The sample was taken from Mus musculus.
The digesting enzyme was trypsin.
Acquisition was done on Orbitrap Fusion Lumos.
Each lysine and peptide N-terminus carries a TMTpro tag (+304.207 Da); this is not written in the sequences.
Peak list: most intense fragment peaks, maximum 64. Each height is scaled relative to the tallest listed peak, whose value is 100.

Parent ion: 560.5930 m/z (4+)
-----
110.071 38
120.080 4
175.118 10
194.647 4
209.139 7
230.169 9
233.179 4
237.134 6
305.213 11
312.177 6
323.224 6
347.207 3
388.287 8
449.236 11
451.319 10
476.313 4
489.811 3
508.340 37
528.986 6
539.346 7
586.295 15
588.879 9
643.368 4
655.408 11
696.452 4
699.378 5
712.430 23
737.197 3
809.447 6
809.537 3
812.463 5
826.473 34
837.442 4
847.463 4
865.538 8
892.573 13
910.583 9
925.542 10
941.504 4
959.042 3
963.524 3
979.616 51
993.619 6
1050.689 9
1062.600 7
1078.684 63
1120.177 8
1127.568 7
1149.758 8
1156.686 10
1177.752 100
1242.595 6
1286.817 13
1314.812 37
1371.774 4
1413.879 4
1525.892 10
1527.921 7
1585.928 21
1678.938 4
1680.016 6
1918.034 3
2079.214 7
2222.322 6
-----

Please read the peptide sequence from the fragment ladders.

The precursor's neutral mass is 2238.343 Da, given m/z 560.5930 and charge 4+.

y series | from C-terminus | start H2O + H+ (19.018):
y1 451.319: +432.301 = K(+304.21)
y2 508.340: +57.021 = G
y3 655.408: +147.068 = F
y4 712.430: +57.022 = G
y5 826.473: +114.043 = N
y6 925.542: +99.069 = V
y7 1062.600: +137.058 = H
Delta (MH+ - last y): 1176.75 = a gap (residues unknown)

b ions: N-terminus first, starting mass one proton (1.007):
b 979.616: +978.609 = a gap (residues unknown)
b 1078.684: +99.068 = V
b 1177.752: +99.068 = V
b 1314.812: +137.060 = H
b 1413.879: +99.067 = V
b 1527.921: +114.042 = N

The steps fix [978.609 Da]VVHVNGFGK, where a mass stands for residues that they leave open.

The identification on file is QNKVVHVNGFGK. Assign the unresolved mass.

Gap 978.609 -> (tmtpro)-QNK(tmtpro) (978.611)
Whole peptide: calculated 2238.342 Da, measured 2238.343.

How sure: high, 99%
Peaks accounted for: 451.319 (y1), 508.340 (y2), 655.408 (y3), 712.430 (y4), 826.473 (y5), 925.542 (y6), 1062.600 (y7), 979.616 (b3), 1078.684 (b4), 1177.752 (b5), 1314.812 (b6), 1413.879 (b7), 1527.921 (b8), 528.986 (b9^3), 809.447 (y5-NH3), 1050.689 (a4), 1149.758 (a5), 1286.817 (a6), 1120.177 (p^2), 209.139 (int(VH-CO)), 237.134 (int(VH)), 110.071 (imm(H)), 120.080 (imm(F)), 305.213 (whole tag)